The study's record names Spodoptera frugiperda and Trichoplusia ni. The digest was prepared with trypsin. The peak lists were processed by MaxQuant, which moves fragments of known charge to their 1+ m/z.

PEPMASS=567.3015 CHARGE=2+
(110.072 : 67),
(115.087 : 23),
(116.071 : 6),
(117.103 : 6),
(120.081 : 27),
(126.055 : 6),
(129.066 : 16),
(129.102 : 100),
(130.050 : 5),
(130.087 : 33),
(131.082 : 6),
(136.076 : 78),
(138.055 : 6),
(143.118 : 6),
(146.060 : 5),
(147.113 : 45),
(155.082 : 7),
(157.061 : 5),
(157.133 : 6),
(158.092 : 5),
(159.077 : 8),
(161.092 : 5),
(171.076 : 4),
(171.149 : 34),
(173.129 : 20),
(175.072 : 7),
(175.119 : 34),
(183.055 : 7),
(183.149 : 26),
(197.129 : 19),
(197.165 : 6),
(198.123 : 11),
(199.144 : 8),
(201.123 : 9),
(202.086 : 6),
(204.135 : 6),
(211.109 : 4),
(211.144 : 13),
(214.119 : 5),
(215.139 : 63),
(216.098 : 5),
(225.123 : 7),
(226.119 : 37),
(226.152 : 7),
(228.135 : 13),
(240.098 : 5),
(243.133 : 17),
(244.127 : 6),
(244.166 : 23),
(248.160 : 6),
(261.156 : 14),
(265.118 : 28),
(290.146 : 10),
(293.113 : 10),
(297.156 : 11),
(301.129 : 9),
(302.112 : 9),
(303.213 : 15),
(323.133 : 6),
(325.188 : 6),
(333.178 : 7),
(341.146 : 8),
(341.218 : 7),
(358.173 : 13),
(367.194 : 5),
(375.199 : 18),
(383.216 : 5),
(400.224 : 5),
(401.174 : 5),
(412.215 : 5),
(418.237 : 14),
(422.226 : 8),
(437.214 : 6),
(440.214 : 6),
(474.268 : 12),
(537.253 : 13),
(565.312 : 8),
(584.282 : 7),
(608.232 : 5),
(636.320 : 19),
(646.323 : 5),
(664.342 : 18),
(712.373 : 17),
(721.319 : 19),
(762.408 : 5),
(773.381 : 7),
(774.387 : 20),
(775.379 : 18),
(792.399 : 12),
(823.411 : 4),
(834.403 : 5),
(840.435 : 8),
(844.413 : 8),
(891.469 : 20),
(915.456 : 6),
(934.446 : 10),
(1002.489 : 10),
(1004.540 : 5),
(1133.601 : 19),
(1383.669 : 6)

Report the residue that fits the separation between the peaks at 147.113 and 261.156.
The spacing of 114.043 matches asparagine (N), whose residue mass is 114.043.

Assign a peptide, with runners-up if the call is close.
  EIVQW[+3.9949]VNNK: strong

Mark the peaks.
129.102 = y_1-H2O, 130.087 = y_1-NH3, 147.113 = y_1, 215.139 = a_2, 225.123 = b_2-H2O, 243.133 = b_2, 244.127 = y_2-NH3, 261.156 = y_2, 341.218 = internal IVQ, 358.173 = y_3-NH3, 375.199 = y_3, 474.268 = y_4, 664.342 = y_5, 775.379 = y_6-NH3, 792.399 = y_6, 891.469 = y_7, 1133.601 = precursor

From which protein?
Plastin-2 (LOC118280711, A0A9R0DXQ2, Spodoptera frugiperda), residues 523 to 531 (not unique: other genes encoding it, 1).

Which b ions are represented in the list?
b2.

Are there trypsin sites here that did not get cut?
Missed sites: 0.

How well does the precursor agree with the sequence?
From the calculated m/z, 567.3011, an error of +0.7 ppm follows.